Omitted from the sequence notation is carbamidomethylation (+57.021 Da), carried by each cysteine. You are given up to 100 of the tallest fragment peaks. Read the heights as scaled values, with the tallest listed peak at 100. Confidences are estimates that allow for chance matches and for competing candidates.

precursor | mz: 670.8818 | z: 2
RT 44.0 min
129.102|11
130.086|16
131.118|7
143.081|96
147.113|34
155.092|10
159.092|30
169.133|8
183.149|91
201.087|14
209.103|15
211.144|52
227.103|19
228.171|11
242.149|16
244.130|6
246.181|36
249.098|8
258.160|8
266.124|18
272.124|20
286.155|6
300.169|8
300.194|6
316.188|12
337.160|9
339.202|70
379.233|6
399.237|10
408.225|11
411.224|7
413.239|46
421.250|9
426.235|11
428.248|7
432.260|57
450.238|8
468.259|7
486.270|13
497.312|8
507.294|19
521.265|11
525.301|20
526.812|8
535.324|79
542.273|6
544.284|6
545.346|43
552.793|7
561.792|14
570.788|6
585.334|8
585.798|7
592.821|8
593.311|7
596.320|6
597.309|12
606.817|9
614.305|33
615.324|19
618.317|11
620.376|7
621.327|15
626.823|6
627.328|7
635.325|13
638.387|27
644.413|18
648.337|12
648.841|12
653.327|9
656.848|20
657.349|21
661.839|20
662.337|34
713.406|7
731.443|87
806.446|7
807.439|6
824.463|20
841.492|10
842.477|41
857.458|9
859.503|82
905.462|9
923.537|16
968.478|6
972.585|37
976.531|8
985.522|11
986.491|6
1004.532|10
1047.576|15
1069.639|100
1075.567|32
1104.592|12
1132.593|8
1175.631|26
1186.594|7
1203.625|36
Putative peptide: AAEPLQSVLWVK
ID confidence: 0.99
Next best: -
Modified residues: none; Chemical formula: C63H101N15O17; Calculated monoisotopic mass: 1339.7500 Da; Mass error: -0.7 ppm; Explained intensity: 61%; Bonds covered: 10 of 11; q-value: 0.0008; Observed mass: 1339.749 Da; Order not shown by the fragments: none
Ion assignments: y9 = 1069.64, b2 = 143.08, PL-CO internal = 183.15, y6 = 731.44, y7 = 859.50, y9++ = 535.32, PLQ internal = 339.20, y3 = 432.26, PL internal = 211.14, y4 = 545.35, y7-NH3 = 842.48, y8 = 972.59, y2 = 246.18, y1 = 147.11, imm W = 159.09, PLQSVL internal = 638.39, PLQSV internal = 525.30, b3 = 272.12, EP internal = 227.10, y5 = 644.41, y1-NH3 = 130.09, LQ internal = 242.15, AE internal = 201.09, SVLW internal = 486.27, y1-H2O = 129.10, PLQS internal = 426.24, y2-H2O = 228.17, y7-H2O = 841.49, VLW internal = 399.24, y7-H2O++ = 421.25, y9-NH3++ = 526.81, WV-CO internal = 258.16, LW internal = 300.17, AEPL internal = 411.22, LQSV internal = 428.25, WV internal = 286.16, SVL internal = 300.19, a3 = 244.13

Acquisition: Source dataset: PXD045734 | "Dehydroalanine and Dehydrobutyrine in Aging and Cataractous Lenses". The sample was taken from Homo sapiens. The study quantifies dehydroalanine and dehydrobutyrine modifications on human lens proteins as a function of donor age and age-related nuclear cataract. Lenses from donors of different age groups, with or without cataract, were dissected into regions and fractionated by solubility before label-free proteomics. The sample: material: lens fiber cells; extract: urea-insoluble fraction. The peptides result from digestion with trypsin. Mass spectrometer Q Exactive, fragmentation HCD.